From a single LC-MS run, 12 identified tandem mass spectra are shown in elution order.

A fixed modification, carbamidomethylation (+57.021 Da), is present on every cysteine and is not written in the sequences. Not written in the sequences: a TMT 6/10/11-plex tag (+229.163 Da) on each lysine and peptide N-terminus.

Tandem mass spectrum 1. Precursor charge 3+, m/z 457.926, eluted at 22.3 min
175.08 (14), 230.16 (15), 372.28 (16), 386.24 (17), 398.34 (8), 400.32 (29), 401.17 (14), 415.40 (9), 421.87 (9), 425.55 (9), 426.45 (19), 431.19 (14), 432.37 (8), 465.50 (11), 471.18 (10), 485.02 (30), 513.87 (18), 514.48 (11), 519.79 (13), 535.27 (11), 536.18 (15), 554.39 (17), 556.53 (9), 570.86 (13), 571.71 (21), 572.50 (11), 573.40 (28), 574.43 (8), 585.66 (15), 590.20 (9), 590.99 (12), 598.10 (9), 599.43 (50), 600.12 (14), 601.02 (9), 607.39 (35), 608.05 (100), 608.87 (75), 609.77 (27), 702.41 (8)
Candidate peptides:
* GRQVEINNGR 99%
Modifications: only the fixed ones; Matched intensity: 27%; Measured neutral mass: 1370.756 Da; Residues whose order the peaks leave open: G1-R2, Q3-V4, I6-N7
Fragment assignments:
175.08 14 y1
230.16 15 unknown
372.28 16 unknown
386.24 17 unknown
398.34 8 unknown
400.32 29 b5 2+
401.17 14 unknown
415.40 9 a2
421.87 9 unknown
425.55 9 unknown
426.45 19 unknown
431.19 14 unknown
432.37 8 unknown
465.50 11 y8 2+
471.18 10 unknown
485.02 30 unknown
513.87 18 b7 2+
514.48 11 unknown
519.79 13 unknown
535.27 11 unknown
536.18 15 unknown
554.39 17 b3-NH3
556.53 9 unknown
570.86 13 b8 2+
571.71 21 unknown
572.50 11 unknown
573.40 28 y5
574.43 8 y5 isotope
585.66 15 unknown
590.20 9 unknown
590.99 12 unknown
598.10 9 unknown
599.43 50 b9 2+
600.12 14 unknown
601.02 9 unknown
607.39 35 unknown
608.05 100 unknown
608.87 75 unknown
609.77 27 unknown
702.41 8 y6

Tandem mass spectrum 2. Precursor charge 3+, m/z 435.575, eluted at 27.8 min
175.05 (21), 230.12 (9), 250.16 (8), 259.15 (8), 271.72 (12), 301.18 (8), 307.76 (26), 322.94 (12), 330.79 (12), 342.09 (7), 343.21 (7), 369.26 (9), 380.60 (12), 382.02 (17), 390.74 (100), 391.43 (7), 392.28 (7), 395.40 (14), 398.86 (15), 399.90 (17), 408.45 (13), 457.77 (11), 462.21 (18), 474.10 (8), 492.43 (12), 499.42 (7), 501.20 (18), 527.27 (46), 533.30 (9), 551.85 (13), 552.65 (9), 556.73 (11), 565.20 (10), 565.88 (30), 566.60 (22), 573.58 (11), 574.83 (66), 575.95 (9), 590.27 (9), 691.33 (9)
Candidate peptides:
* LRDTGAASER 99%
Modifications: only the fixed ones; Matched intensity: 28%; Species: Pelagomonas calceolata; Measured neutral mass: 1303.703 Da; Residues whose order the peaks leave open: none
Fragment assignments:
175.05 21 y1
230.12 9 unknown
250.16 8 b2 2+
259.15 8 unknown
271.72 12 unknown
301.18 8 unknown
307.76 26 b3 2+
322.94 12 unknown
330.79 12 unknown
342.09 7 unknown
343.21 7 b1
369.26 9 unknown
380.60 12 unknown
382.02 17 unknown
390.74 100 unknown
391.43 7 unknown
392.28 7 unknown
395.40 14 unknown
398.86 15 unknown
399.90 17 unknown
408.45 13 unknown
457.77 11 b7 2+
462.21 18 y4
474.10 8 unknown
492.43 12 b8-H2O 2+
499.42 7 b2
501.20 18 b8 2+
527.27 46 unknown
533.30 9 y5
551.85 13 unknown
552.65 9 unknown
556.73 11 unknown
565.20 10 unknown
565.88 30 b9 2+
566.60 22 unknown
573.58 11 unknown
574.83 66 unknown
575.95 9 unknown
590.27 9 y6
691.33 9 y7

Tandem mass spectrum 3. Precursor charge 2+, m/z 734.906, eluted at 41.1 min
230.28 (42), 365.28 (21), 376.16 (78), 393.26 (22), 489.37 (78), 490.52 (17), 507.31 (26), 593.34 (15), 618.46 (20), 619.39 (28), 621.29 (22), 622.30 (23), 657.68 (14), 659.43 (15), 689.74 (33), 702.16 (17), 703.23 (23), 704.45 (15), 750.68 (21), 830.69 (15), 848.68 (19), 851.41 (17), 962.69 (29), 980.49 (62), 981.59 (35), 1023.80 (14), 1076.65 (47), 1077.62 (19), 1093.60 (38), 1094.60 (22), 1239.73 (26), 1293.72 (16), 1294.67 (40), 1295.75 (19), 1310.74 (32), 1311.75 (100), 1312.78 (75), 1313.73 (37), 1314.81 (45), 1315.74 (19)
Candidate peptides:
* YNNETEIK 99%
Modifications: only the fixed ones; Matched intensity: 47%; Measured neutral mass: 1467.797 Da; Residues whose order the peaks leave open: E4-T5
Fragment assignments:
230.28 42 unknown
365.28 21 a1
376.16 78 y1
393.26 22 b1
489.37 78 y2
490.52 17 y2 isotope
507.31 26 b2
593.34 15 a3
618.46 20 y3
619.39 28 unknown
621.29 22 b3
622.30 23 unknown
657.68 14 unknown
659.43 15 unknown
689.74 33 unknown
702.16 17 unknown
703.23 23 unknown
704.45 15 unknown
750.68 21 unknown
830.69 15 unknown
848.68 19 y5
851.41 17 b5
962.69 29 y6
980.49 62 b6
981.59 35 b6 isotope
1023.80 14 unknown
1076.65 47 y7
1077.62 19 y7 isotope
1093.60 38 b7
1094.60 22 b7 isotope
1239.73 26 unknown
1293.72 16 unknown
1294.67 40 unknown
1295.75 19 unknown
1310.74 32 unknown
1311.75 100 unknown
1312.78 75 unknown
1313.73 37 unknown
1314.81 45 unknown
1315.74 19 unknown

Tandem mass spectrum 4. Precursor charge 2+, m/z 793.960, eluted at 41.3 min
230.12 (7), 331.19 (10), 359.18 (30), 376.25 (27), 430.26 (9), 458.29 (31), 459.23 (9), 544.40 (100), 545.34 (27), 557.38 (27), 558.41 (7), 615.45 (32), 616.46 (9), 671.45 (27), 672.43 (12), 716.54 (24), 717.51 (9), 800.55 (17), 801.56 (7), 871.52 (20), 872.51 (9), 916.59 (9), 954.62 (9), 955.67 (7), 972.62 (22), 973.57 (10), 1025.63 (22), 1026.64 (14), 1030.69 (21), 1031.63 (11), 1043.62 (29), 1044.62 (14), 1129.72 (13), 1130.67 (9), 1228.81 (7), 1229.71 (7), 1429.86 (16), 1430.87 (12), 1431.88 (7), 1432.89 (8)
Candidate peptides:
* EVVNEATAPAK 99%
Modifications: only the fixed ones; Matched intensity: 92%; Species: Pelagomonas calceolata; Measured neutral mass: 1585.905 Da; Residues whose order the peaks leave open: P9-A10
Fragment assignments:
230.12 7 unknown
331.19 10 a1
359.18 30 b1
376.25 27 y1
430.26 9 a2 or y2-NH3
458.29 31 b2
459.23 9 b2 isotope
544.40 100 y3
545.34 27 y3 isotope
557.38 27 b3
558.41 7 b3 isotope
615.45 32 y4
616.46 9 y4 isotope
671.45 27 b4
672.43 12 b4 isotope
716.54 24 y5
717.51 9 y5 isotope
800.55 17 b5
801.56 7 b5 isotope
871.52 20 b6
872.51 9 b6 isotope
916.59 9 y7
954.62 9 b7-H2O
955.67 7 unknown
972.62 22 b7
973.57 10 b7 isotope
1025.63 22 b8-H2O
1026.64 14 b8-H2O isotope
1030.69 21 y8
1031.63 11 y8 isotope
1043.62 29 b8
1044.62 14 b8 isotope
1129.72 13 y9
1130.67 9 y9 isotope
1228.81 7 y10
1229.71 7 y10 isotope
1429.86 16 unknown
1430.87 12 unknown
1431.88 7 unknown
1432.89 8 unknown

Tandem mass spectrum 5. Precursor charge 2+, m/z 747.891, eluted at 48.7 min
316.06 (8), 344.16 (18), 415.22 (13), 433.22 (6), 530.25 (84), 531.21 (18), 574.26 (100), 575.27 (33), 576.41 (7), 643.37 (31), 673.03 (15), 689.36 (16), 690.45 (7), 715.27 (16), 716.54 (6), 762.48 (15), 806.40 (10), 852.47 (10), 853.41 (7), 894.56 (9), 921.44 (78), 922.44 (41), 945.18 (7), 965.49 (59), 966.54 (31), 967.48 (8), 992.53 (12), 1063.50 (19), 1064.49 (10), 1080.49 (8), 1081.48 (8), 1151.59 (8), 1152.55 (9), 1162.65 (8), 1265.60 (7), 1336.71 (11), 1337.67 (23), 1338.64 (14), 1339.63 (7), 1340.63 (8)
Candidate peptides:
* NADLYDAAVSAR 99%
Modifications: only the fixed ones; Matched intensity: 76%; Species: Pelagomonas calceolata; Measured neutral mass: 1493.767 Da; Residues whose order the peaks leave open: S10-R12
Fragment assignments:
316.06 8 unknown
344.16 18 b1
415.22 13 b2
433.22 6 unknown
530.25 84 b3
531.21 18 b3 isotope
574.26 100 y6
575.27 33 y6 isotope
576.41 7 unknown
643.37 31 b4
673.03 15 unknown
689.36 16 y7
690.45 7 y7 isotope
715.27 16 unknown
716.54 6 unknown
762.48 15 unknown
806.40 10 b5
852.47 10 y8
853.41 7 unknown
894.56 9 unknown
921.44 78 b6
922.44 41 b6 isotope
945.18 7 unknown
965.49 59 y9
966.54 31 y9 isotope
967.48 8 unknown
992.53 12 b7
1063.50 19 b8
1064.49 10 b8 isotope
1080.49 8 y10
1081.48 8 unknown
1151.59 8 y11
1152.55 9 unknown
1162.65 8 b9
1265.60 7 unknown
1336.71 11 unknown
1337.67 23 unknown
1338.64 14 unknown
1339.63 7 unknown
1340.63 8 unknown

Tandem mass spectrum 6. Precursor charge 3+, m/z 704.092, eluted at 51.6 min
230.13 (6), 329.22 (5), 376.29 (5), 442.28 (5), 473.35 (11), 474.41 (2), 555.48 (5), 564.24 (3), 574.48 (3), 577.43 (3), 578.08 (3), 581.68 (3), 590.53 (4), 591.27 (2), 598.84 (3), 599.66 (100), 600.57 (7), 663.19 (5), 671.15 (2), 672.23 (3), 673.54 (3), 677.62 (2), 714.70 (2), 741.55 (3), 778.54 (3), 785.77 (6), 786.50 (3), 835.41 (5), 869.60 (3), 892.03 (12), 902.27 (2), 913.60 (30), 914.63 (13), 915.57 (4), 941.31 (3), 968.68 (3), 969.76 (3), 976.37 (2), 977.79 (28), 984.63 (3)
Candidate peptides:
* VIIENDAPSRLVTPK 99%
Modifications: only the fixed ones; Matched intensity: 61%; Measured neutral mass: 2109.254 Da; Residues whose order the peaks leave open: E4-D6, P8-R10
Fragment assignments:
230.13 6 unknown
329.22 5 b1
376.29 5 y1
442.28 5 b2
473.35 11 y2
474.41 2 y2 isotope
555.48 5 b3
564.24 3 unknown
574.48 3 y3
577.43 3 unknown
578.08 3 unknown
581.68 3 unknown
590.53 4 unknown
591.27 2 unknown
598.84 3 unknown
599.66 100 y9 2+
600.57 7 unknown
663.19 5 unknown
671.15 2 unknown
672.23 3 unknown
673.54 3 y4
677.62 2 unknown
714.70 2 unknown
741.55 3 unknown
778.54 3 y12 2+
785.77 6 unknown
786.50 3 y5
835.41 5 unknown
869.60 3 unknown
892.03 12 unknown
902.27 2 unknown
913.60 30 b6
914.63 13 b6 isotope
915.57 4 unknown
941.31 3 unknown
968.68 3 unknown
969.76 3 unknown
976.37 2 unknown
977.79 28 unknown
984.63 3 b7

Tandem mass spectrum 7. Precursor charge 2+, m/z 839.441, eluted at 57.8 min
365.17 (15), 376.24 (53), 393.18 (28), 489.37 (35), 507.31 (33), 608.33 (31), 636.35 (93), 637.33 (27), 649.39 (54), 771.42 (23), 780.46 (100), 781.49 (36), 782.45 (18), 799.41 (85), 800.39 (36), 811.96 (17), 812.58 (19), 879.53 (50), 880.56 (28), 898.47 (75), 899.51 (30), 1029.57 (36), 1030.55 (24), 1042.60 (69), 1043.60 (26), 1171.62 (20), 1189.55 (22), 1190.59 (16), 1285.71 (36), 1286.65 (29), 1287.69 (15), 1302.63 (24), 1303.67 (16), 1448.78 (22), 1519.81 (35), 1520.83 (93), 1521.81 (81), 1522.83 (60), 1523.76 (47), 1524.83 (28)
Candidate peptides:
* YNEYVMCLK 99%
Modifications: only the fixed ones; Matched intensity: 73%; Species: Pelagomonas calceolata; Measured neutral mass: 1676.867 Da; Residues whose order the peaks leave open: none
Fragment assignments:
365.17 15 a1
376.24 53 y1
393.18 28 b1
489.37 35 y2
507.31 33 b2
608.33 31 a3
636.35 93 b3
637.33 27 b3 isotope
649.39 54 y3
771.42 23 a4
780.46 100 y4
781.49 36 y4 isotope
782.45 18 unknown
799.41 85 b4
800.39 36 b4 isotope
811.96 17 unknown
812.58 19 unknown
879.53 50 y5
880.56 28 y5 isotope
898.47 75 b5
899.51 30 b5 isotope
1029.57 36 b6
1030.55 24 b6 isotope
1042.60 69 y6
1043.60 26 y6 isotope
1171.62 20 y7
1189.55 22 b7
1190.59 16 b7 isotope
1285.71 36 y8
1286.65 29 y8 isotope
1287.69 15 unknown
1302.63 24 b8
1303.67 16 b8 isotope
1448.78 22 unknown
1519.81 35 unknown
1520.83 93 unknown
1521.81 81 unknown
1522.83 60 unknown
1523.76 47 unknown
1524.83 28 unknown

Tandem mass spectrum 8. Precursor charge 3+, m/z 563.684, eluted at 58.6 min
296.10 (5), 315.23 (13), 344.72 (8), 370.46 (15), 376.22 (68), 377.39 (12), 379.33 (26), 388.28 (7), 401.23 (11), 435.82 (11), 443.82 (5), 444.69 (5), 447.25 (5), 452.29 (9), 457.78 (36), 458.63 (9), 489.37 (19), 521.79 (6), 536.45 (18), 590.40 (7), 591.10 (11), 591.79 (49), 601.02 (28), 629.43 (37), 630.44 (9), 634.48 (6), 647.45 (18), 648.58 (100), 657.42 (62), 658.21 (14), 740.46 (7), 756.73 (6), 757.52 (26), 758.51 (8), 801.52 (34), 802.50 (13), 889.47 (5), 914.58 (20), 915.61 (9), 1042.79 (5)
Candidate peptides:
* M(ox)TIPLIQGTIK 99%
Modifications: oxidation on M1; Matched intensity: 80%; Measured neutral mass: 1688.030 Da; Residues whose order the peaks leave open: M1-P4
Fragment assignments:
296.10 5 unknown
315.23 13 unknown
344.72 8 b4 2+
370.46 15 unknown
376.22 68 y1
377.39 12 y1 isotope
379.33 26 y5-H2O 2+
388.28 7 y5 2+
401.23 11 b5 2+
435.82 11 y6-H2O 2+
443.82 5 unknown
444.69 5 unknown
447.25 5 unknown
452.29 9 unknown
457.78 36 b6 2+
458.63 9 unknown
489.37 19 y2
521.79 6 b7 2+
536.45 18 unknown
590.40 7 y3
591.10 11 unknown
591.79 49 b9-H2O 2+
601.02 28 b9 2+
629.43 37 y4-H2O
630.44 9 unknown
634.48 6 unknown
647.45 18 y4
648.58 100 b10-H2O 2+
657.42 62 b10 2+ or y10 2+
658.21 14 unknown
740.46 7 unknown
756.73 6 unknown
757.52 26 y5-H2O
758.51 8 unknown
801.52 34 b5
802.50 13 b5 isotope
889.47 5 unknown
914.58 20 b6
915.61 9 b6 isotope
1042.79 5 b7

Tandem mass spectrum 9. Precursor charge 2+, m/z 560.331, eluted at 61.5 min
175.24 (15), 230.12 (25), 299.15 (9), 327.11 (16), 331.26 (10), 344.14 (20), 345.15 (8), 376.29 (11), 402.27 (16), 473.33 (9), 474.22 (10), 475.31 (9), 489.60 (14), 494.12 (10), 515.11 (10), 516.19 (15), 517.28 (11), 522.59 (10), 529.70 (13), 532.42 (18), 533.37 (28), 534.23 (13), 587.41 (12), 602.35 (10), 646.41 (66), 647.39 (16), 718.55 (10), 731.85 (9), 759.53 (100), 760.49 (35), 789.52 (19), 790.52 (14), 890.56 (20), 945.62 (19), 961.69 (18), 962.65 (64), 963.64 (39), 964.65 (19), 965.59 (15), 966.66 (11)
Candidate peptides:
* TAMLLWR 99%
Modifications: only the fixed ones; Matched intensity: 46%; Measured neutral mass: 1118.647 Da; Residues whose order the peaks leave open: none
Fragment assignments:
175.24 15 y1
230.12 25 unknown
299.15 9 unknown
327.11 16 unknown
331.26 10 b1
344.14 20 unknown
345.15 8 unknown
376.29 11 unknown
402.27 16 b2
473.33 9 unknown
474.22 10 y3
475.31 9 unknown
489.60 14 unknown
494.12 10 unknown
515.11 10 unknown
516.19 15 unknown
517.28 11 unknown
522.59 10 unknown
529.70 13 unknown
532.42 18 unknown
533.37 28 b3
534.23 13 b3 isotope
587.41 12 y4
602.35 10 unknown
646.41 66 b4
647.39 16 b4 isotope
718.55 10 y5
731.85 9 unknown
759.53 100 b5
760.49 35 b5 isotope
789.52 19 y6
790.52 14 unknown
890.56 20 unknown
945.62 19 b6
961.69 18 unknown
962.65 64 unknown
963.64 39 unknown
964.65 19 unknown
965.59 15 unknown
966.66 11 unknown

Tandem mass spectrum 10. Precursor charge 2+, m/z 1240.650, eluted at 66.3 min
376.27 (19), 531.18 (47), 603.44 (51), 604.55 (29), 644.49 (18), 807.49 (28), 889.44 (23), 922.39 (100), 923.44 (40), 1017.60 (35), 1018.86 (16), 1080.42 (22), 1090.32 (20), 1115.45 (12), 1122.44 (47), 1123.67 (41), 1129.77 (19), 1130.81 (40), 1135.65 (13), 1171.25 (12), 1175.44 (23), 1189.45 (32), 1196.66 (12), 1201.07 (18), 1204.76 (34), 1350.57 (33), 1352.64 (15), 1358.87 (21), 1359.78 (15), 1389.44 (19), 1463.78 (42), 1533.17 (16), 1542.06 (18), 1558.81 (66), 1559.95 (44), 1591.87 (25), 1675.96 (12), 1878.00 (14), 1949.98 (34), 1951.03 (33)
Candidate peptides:
* VSDLYDAEDIIQGNDNIK 99%
Modifications: only the fixed ones; Matched intensity: 67%; Species: Pelagomonas calceolata; Measured neutral mass: 2479.285 Da; Residues whose order the peaks leave open: V1-D3, A7-E8, D9-I10, G13-D15, N16-I17
Fragment assignments:
376.27 19 y1
531.18 47 b3
603.44 51 y3
604.55 29 unknown
644.49 18 b4
807.49 28 b5
889.44 23 y6
922.39 100 b6
923.44 40 b6 isotope
1017.60 35 y7
1018.86 16 unknown
1080.42 22 unknown
1090.32 20 unknown
1115.45 12 unknown
1122.44 47 b8
1123.67 41 unknown
1129.77 19 unknown
1130.81 40 y8
1135.65 13 unknown
1171.25 12 unknown
1175.44 23 unknown
1189.45 32 unknown
1196.66 12 unknown
1201.07 18 unknown
1204.76 34 unknown
1350.57 33 b10
1352.64 15 unknown
1358.87 21 y10
1359.78 15 y10 isotope
1389.44 19 unknown
1463.78 42 b11
1533.17 16 unknown
1542.06 18 unknown
1558.81 66 y12
1559.95 44 y12 isotope
1591.87 25 b12
1675.96 12 unknown
1878.00 14 b15
1949.98 34 y15
1951.03 33 y15 isotope

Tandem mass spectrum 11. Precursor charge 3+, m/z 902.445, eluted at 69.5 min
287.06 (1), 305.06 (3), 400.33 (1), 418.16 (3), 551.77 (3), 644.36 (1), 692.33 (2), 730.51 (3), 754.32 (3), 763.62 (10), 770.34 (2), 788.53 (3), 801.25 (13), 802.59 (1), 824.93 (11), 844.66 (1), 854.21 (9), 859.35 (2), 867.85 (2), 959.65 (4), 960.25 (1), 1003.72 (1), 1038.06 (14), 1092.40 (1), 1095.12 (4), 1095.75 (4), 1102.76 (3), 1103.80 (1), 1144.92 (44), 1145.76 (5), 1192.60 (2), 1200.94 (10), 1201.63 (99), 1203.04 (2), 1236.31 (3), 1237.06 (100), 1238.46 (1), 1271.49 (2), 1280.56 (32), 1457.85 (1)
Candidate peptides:
* SGETVADNVQGADMEAIRDVLASQ 90%
Modifications: only the fixed ones; Matched intensity: 50%; Species: Pelagomonas calceolata; Measured neutral mass: 2704.313 Da; Residues whose order the peaks leave open: S1-V9, Q10-I17, R18-D19
Fragment assignments:
287.06 1 unknown
305.06 3 y3
400.33 1 unknown
418.16 3 y4
551.77 3 unknown
644.36 1 unknown
692.33 2 unknown
730.51 3 unknown
754.32 3 unknown
763.62 10 unknown
770.34 2 unknown
788.53 3 y7
801.25 13 unknown
802.59 1 unknown
824.93 11 unknown
844.66 1 unknown
854.21 9 unknown
859.35 2 unknown
867.85 2 unknown
959.65 4 b17 2+
960.25 1 unknown
1003.72 1 unknown
1038.06 14 unknown
1092.40 1 unknown
1095.12 4 b19 2+
1095.75 4 unknown
1102.76 3 b9
1103.80 1 b9 isotope
1144.92 44 b20 2+
1145.76 5 unknown
1192.60 2 unknown
1200.94 10 b21 2+
1201.63 99 unknown
1203.04 2 unknown
1236.31 3 unknown
1237.06 100 b22 2+
1238.46 1 unknown
1271.49 2 unknown
1280.56 32 b23 2+
1457.85 1 unknown

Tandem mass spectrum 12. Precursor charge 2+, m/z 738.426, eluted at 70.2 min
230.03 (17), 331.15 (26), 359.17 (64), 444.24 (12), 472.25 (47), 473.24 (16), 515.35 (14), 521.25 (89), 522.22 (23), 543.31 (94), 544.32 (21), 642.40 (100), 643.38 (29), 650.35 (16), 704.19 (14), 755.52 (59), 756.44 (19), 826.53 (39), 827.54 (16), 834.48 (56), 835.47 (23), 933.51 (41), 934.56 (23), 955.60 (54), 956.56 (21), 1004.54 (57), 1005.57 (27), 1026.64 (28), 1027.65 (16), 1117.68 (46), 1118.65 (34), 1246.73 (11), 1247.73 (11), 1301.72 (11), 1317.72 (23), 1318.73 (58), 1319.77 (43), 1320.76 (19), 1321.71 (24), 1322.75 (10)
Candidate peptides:
* ELAVLAEAFQR 99%
Modifications: only the fixed ones; Matched intensity: 83%; Measured neutral mass: 1474.837 Da; Residues whose order the peaks leave open: F9-Q10
Fragment assignments:
230.03 17 unknown
331.15 26 a1
359.17 64 b1
444.24 12 a2
472.25 47 b2
473.24 16 b2 isotope
515.35 14 a3
521.25 89 y4
522.22 23 y4 isotope
543.31 94 b3
544.32 21 b3 isotope
642.40 100 b4
643.38 29 b4 isotope
650.35 16 y5
704.19 14 unknown
755.52 59 b5
756.44 19 b5 isotope
826.53 39 b6
827.54 16 b6 isotope
834.48 56 y7
835.47 23 y7 isotope
933.51 41 y8
934.56 23 y8 isotope
955.60 54 b7
956.56 21 b7 isotope
1004.54 57 y9
1005.57 27 y9 isotope
1026.64 28 b8
1027.65 16 b8 isotope
1117.68 46 y10
1118.65 34 y10 isotope
1246.73 11 unknown
1247.73 11 unknown
1301.72 11 b10
1317.72 23 unknown
1318.73 58 unknown
1319.77 43 unknown
1320.76 19 unknown
1321.71 24 unknown
1322.75 10 unknown

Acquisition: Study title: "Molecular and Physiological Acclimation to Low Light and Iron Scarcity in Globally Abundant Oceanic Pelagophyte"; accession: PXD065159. The origin of the sample is Pelagomonas calceolata. Cell pellets lysed, proteins reduced, alkylated, trypsin digested, C18 desalted, TMT10plex labelled with pooled reference channels, five sets fractionated by high-pH C18 and analysed on an LTQ Orbitrap Velos. The sample: strain: CCMP1756; material: cells; medium: Aquil synthetic seawater; mixed conditions: iron replete, deplete and resupply at high and low light, day and night, plus pooled reference; fraction: 4. Peptides were generated by digestion with trypsin. Recorded with CID fragmentation (instrument: LTQ Orbitrap Velos). Low-resolution MS/MS; allow 0.5 m/z on fragment masses.